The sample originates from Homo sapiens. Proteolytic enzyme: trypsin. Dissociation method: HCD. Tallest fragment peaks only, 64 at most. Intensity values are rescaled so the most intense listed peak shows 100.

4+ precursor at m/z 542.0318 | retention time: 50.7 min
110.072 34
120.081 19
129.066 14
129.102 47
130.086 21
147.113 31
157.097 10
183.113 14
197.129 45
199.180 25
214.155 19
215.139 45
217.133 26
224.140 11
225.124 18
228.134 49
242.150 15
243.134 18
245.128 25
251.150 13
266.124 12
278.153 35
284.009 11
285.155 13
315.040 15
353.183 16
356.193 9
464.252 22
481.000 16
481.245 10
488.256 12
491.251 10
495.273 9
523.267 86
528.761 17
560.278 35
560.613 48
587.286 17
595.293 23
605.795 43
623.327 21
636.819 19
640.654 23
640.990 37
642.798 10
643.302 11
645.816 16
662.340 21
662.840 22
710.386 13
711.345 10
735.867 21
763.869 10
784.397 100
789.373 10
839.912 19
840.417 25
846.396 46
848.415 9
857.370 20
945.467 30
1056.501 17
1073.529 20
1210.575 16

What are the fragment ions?
147.113	y1
278.153	y2
464.252	y4
595.293	y5
789.373	y7
846.396	y8
945.467	y9
1073.529	y10
1210.575	y11
605.795	y11++
662.340	y12++
735.867	y13++
784.397	y14++
523.267	y14+++
129.066	b2
228.134	b3
356.193	b4
129.102	y1-H2O
130.086	y1-NH3
1056.501	y10-NH3
839.912	y15-H2O++
157.097	internal-GV
214.155	internal-QL-CO
215.139	internal-LE-CO
217.133	internal-PF-CO
225.124	internal-LE-H2O
242.150	internal-QL
243.134	internal-LE
245.128	internal-PF
251.150	internal-LH
266.124	internal-HQ
285.155	internal-GVQ
495.273	internal-PFLH
623.327	internal-PFLHQ
110.072	immonium H
120.081	immonium F
662.840	y12++ M+1
840.417	y15-H2O++ M+1

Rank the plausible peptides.
AGVQLEPFLHQVGGHMSVMK [99%]

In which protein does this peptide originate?
Inositol hexakisphosphate kinase 3 (IP6K3, Q96PC2), residues 14 to 33.

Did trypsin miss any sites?
Zero.

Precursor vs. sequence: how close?
The deviation from the calculated m/z of 542.0303 is +2.7 ppm.

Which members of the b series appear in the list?
b2, b3 and b4.